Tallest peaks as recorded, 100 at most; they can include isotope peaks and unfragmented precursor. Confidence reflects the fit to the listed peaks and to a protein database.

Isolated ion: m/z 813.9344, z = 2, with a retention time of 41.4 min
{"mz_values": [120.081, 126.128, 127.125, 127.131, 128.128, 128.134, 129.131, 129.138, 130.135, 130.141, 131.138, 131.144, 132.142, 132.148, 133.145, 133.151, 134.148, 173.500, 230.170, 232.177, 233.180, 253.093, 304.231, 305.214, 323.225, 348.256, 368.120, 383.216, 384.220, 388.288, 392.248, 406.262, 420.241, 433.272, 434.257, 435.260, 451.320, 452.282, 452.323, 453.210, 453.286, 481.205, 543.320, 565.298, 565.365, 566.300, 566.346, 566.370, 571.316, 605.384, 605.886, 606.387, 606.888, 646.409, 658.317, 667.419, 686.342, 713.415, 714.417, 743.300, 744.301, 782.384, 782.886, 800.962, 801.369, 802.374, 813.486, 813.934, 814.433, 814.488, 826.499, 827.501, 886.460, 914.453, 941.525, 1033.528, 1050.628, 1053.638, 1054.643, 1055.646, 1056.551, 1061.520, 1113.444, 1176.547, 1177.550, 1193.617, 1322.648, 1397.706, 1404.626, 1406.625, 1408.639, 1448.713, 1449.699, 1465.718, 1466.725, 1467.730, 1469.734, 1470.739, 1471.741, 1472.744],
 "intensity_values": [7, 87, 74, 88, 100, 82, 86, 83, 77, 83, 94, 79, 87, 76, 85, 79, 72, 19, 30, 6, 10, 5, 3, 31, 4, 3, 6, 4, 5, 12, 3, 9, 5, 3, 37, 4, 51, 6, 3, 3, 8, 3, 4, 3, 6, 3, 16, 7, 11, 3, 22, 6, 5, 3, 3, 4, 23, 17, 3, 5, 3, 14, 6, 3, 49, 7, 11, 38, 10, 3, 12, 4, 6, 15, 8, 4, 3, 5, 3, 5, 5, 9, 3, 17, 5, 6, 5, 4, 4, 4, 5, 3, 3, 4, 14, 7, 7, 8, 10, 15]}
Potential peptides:
1) [TMTpro]-EHDDIFDK[TMTpro], confident
Modified residues: a TMTpro tag on the N-terminus and a TMTpro tag on K8; Error: -0.2 ppm; Protein match: Dynamin-like GTPase OPA1, mitochondrial (Opa1, Q2TA68); Location: 692-699; Stretches of unproven order: none
Peaks accounted for: 451.320 y1, 566.346 y2, 713.415 y3, 826.499 y4, 941.525 y5, 1056.551 y6, 1193.617 y7, 434.257 b1, 571.316 b2, 686.342 b3, 801.369 b4, 914.453 b5, 1061.520 b6, 1176.547 b7, 406.262 a1, 543.320 a2, 886.460 a5, 1033.528 a6, 813.934 parent^2+, 253.093 HD internal, 368.120 HDD internal, 481.205 HDDI internal, 120.081 imm. F, 305.214 intact tag, 126.128 tag reporter, 127.125 tag reporter, 127.131 tag reporter, 128.128 tag reporter, 128.134 tag reporter, 129.131 tag reporter, 129.138 tag reporter, 130.135 tag reporter, 130.141 tag reporter, 131.138 tag reporter, 131.144 tag reporter, 132.142 tag reporter, 132.148 tag reporter, 133.145 tag reporter, 133.151 tag reporter, 134.148 tag reporter, 435.260 b1 isotope, 452.323 y1 isotope, 714.417 y3 isotope, 802.374 b4 isotope, 814.433 parent^2+ isotope, 827.501 y4 isotope, 1177.550 b7 isotope

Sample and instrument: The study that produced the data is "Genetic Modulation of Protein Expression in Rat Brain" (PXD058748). Sample source (organism): Rattus norvegicus. The digestion used trypsin. The fragmentation method was HCD, and the measurements were made on Orbitrap Fusion.